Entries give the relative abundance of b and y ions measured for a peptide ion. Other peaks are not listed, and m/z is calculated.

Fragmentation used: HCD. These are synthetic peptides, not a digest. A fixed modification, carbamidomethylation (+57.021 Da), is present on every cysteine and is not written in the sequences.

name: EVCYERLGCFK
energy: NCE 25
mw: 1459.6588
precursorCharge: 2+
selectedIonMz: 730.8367
mz_array: [147.113,229.118,294.181,389.149,454.212,511.233,536.766,552.212,584.250,616.781,624.317,657.784,666.315,681.255,780.419,837.356,909.461,950.440,1007.461,1072.524,1167.492,1232.555,1314.561]
intensity_array: [20,15,23,15,9,16,4,2,5,100,11,2,41,3,19,9,15,8,6,21,12,28,16]
ion: ["y_1","b_2","y_2","b_3","y_3","y_4","y_8(2+)","b_4","b_9(2+)","y_9(2+)","y_5","b_10(2+)","y_10(2+)","b_5","y_6","b_6","y_7","b_7","b_8","y_8","b_9","y_9","b_10"]

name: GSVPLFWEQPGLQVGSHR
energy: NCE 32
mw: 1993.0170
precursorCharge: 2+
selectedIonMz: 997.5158
mz_array: [175.119,244.129,312.178,341.182,399.210,454.266,456.231,475.762,555.300,601.334,683.358,697.352,770.886,787.414,796.442,827.428,853.464,875.955,916.456,950.517,1044.515,1078.575,1207.618,1393.697,1540.766,1653.850,1750.902]
intensity_array: [10,3,5,7,3,2,14,2,8,4,8,2,8,2,3,2,4,25,2,100,4,30,30,33,15,3,4]
ion: ["y_1","b_3","y_2","b_4","y_3","b_5","y_4","y_9(2+)","y_5","b_6","y_6","y_12(2+)","y_13(2+)","b_7","y_7","y_14(2+)","y_8","y_15(2+)","b_8","y_9","b_9","y_10","y_11","y_12","y_13","y_14","y_15"]

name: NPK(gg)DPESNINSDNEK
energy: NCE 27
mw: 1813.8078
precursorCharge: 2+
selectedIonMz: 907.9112
mz_array: [147.113,212.103,276.155,390.198,454.241,505.225,569.268,592.257,623.781,706.300,795.363,802.363,819.384,834.858,850.890,882.395,933.427,996.438,1020.459,1109.522,1149.502,1223.565,1246.555,1310.597,1361.582,1425.624,1603.719]
intensity_array: [2,2,2,7,31,4,41,8,2,17,3,22,6,2,88,4,7,2,12,5,3,2,100,1,40,1,3]
ion: ["y_1","b_2","y_2","y_3","b_3","y_4","b_4","y_5","y_11(2+)","y_6","b_6","y_13(2+)","y_7","b_14(2+)","y_14(2+)","b_7","y_8","b_8","y_9","b_9","y_10","b_10","y_11","b_11","y_12","b_12","y_13"]

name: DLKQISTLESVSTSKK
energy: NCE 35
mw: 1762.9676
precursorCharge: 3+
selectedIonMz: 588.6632
mz_array: [147.113,229.118,275.208,343.198,357.213,362.240,368.714,393.721,433.235,463.287,485.272,540.301,550.320,583.817,598.356,640.359,649.388,685.388,736.420,768.436,786.436,865.463,899.520,978.547,1028.562,1166.626]
intensity_array: [44,19,22,8,6,20,13,4,10,22,27,9,100,5,25,7,37,11,99,36,32,69,6,18,7,10]
ion: ["y_1","b_2","y_2","b_6(2+)","b_3","y_3","y_7(2+)","b_7(2+)","y_8(2+)","y_4","b_4","y_10(2+)","y_5","y_11(2+)","b_5","y_12(2+)","y_6","b_6","y_7","y_14(2+)","b_7","y_8","b_8","y_9","b_9","y_11"]

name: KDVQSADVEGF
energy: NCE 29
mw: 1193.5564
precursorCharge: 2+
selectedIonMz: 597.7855
mz_array: [166.086,223.108,244.129,343.198,352.150,372.680,422.214,451.219,471.256,486.735,515.246,558.288,566.246,629.325,724.315,744.352,843.421,852.373,972.463,1029.485]
intensity_array: [81,100,3,6,11,4,2,2,9,3,3,4,1,9,2,29,33,1,46,18]
ion: ["y_1","y_2","b_2","b_3","y_3","b_7(2+)","b_8(2+)","y_4","b_4","b_9(2+)","b_10(2+)","b_5","y_5","b_6","y_7","b_7","b_8","y_8","b_9","b_10"]

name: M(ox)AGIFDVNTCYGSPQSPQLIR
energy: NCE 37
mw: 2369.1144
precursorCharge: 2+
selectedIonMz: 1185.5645
mz_array: [175.119,219.080,276.101,288.203,389.185,401.287,529.346,536.254,623.333,626.398,713.430,750.349,841.489,864.392,938.542,1025.574,1082.595,1245.659,1405.689,1506.737,1620.780,1719.848,1834.875,1981.944]
intensity_array: [32,100,54,11,19,8,3,5,3,48,23,3,4,2,69,15,39,24,20,16,23,6,7,6]
ion: ["y_1","b_2","b_3","y_2","b_4","y_3","y_4","b_5","y_11(2+)","y_5","y_6","b_7","y_7","b_8","y_8","y_9","y_10","y_11","y_12","y_13","y_14","y_15","y_16","y_17"]

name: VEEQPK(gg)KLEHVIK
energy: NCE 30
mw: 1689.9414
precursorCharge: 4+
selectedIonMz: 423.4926
mz_array: [147.113,229.118,248.666,260.197,358.161,359.265,369.729,370.233,402.584,433.777,445.270,496.324,554.846,603.372,625.367,666.849,731.922,738.451,866.546]
intensity_array: [21,15,2,17,1,6,2,2,11,5,2,8,7,100,7,2,2,7,6]
ion: ["y_1","b_2","y_4(2+)","y_2","b_3","y_3","y_6(2+)","y_8(3+)","y_9(3+)","y_7(2+)","y_10(3+)","y_4","y_8(2+)","y_9(2+)","y_5","b_10(2+)","y_11(2+)","y_6","y_7"]

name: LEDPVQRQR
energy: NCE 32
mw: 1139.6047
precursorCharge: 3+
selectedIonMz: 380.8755
mz_array: [175.119,243.134,303.178,343.706,392.233,449.746,514.268,587.337]
intensity_array: [4,2,2,1,100,8,12,1]
ion: ["y_1","b_2","y_2","y_5(2+)","y_6(2+)","y_7(2+)","y_8(2+)","y_4"]

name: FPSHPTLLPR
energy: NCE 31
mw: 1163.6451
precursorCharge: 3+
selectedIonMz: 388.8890
mz_array: [175.119,272.172,348.724,385.256,417.253,460.769,469.219,498.340,509.296,599.388,696.440,833.499,920.531]
intensity_array: [4,12,12,8,9,4,1,16,8,19,100,3,3]
ion: ["y_1","y_2","y_6(2+)","y_3","y_7(2+)","y_8(2+)","b_4","y_4","y_9(2+)","y_5","y_6","y_7","y_8"]

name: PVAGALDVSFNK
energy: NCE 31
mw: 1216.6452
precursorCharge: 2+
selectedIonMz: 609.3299
mz_array: [147.113,197.128,261.156,268.166,325.187,396.224,408.224,495.256,509.308,594.325,624.335,709.352,723.404,810.436,822.436,893.473,950.494,1021.531,1120.600]
intensity_array: [5,44,8,16,5,7,6,18,2,13,5,12,2,2,14,8,33,100,17]
ion: ["y_1","b_2","y_2","b_3","b_4","b_5","y_3","y_4","b_6","y_5","b_7","y_6","b_8","b_9","y_7","y_8","y_9","y_10","y_11"]

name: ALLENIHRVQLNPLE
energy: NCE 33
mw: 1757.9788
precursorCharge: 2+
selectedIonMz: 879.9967
mz_array: [148.060,185.128,261.145,298.213,358.197,427.255,472.240,474.275,523.809,541.298,553.309,587.838,609.851,644.380,654.382,701.402,731.394,749.928,787.936,791.441,806.470,844.478,947.542,968.552,1046.611,1105.611,1174.669,1218.695,1287.753,1332.738,1401.796,1461.781,1574.865]
intensity_array: [5,36,21,19,81,8,14,15,14,11,2,55,6,23,8,100,6,23,2,10,5,2,19,20,14,40,15,11,16,15,56,12,4]
ion: ["y_1","b_2","y_2","b_3","y_3","b_4","y_4","b_8(2+)","b_9(2+)","b_5","y_9(2+)","b_10(2+)","y_10(2+)","b_11(2+)","b_6","b_12(2+)","y_12(2+)","b_13(2+)","y_13(2+)","b_7","b_14(2+)","y_14(2+)","b_8","y_8","b_9","y_9","b_10","y_10","b_11","y_11","b_12","y_12","y_13"]

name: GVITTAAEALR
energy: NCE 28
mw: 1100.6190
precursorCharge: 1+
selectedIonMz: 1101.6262
mz_array: [175.119,270.181,288.203,359.240,371.229,488.283,543.314,559.320,614.351,731.405,743.393,814.430,832.452,927.515]
intensity_array: [100,5,9,86,5,7,13,9,21,10,20,40,8,15]
ion: ["y_1","b_3","y_2","y_3","b_4","y_4","b_6","y_5","b_7","y_7","b_8","b_9","y_8","b_10"]

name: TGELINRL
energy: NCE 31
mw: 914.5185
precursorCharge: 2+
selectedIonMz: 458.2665
mz_array: [132.102,159.076,288.119,288.203,314.711,392.719,401.203,402.246,515.330,628.414,757.457,814.478]
intensity_array: [4,59,56,7,3,2,10,67,100,91,41,44]
ion: ["y_1","b_2","b_3","y_2","y_5(2+)","b_7(2+)","b_4","y_3","y_4","y_5","y_6","y_7"]